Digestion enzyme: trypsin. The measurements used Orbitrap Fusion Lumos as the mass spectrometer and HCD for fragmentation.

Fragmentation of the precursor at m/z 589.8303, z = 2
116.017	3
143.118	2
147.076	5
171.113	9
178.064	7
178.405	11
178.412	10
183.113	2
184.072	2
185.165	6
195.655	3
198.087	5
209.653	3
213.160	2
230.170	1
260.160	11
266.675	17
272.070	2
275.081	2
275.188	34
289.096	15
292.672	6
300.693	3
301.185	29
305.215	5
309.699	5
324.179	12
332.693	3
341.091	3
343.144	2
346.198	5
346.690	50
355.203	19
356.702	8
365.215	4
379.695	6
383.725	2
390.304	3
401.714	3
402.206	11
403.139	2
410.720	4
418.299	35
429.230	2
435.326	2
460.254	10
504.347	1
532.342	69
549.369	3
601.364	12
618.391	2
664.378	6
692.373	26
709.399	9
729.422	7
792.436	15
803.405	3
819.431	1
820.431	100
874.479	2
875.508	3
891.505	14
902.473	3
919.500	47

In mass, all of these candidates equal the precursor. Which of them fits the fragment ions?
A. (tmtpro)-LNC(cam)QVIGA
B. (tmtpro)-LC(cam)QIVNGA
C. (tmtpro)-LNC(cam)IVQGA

A: (tmtpro)-LNC(cam)QVIGA. In terms of matched b and y ions, the counts are 7 for A, 2 for B and 4 for C.

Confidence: 0.99
Fragment matches:
- b4, 820.43
- b2, 532.34
- b5, 919.50
- b1, 418.30
- b3, 692.37
- a4, 792.44
- int C(cam)Q, 289.10
- a5, 891.51
- y3, 260.16
- int IG, 171.11
- a3, 664.38
- int VI-CO, 185.17
- y2, 147.08
- whole tag, 305.22
- b4-NH3, 803.41
- b5-NH3, 902.47
- a1, 390.30
- int VI, 213.16
- int NC(cam), 275.08
- int NC(cam)Q, 403.14
- int IG-CO, 143.12
- a2, 504.35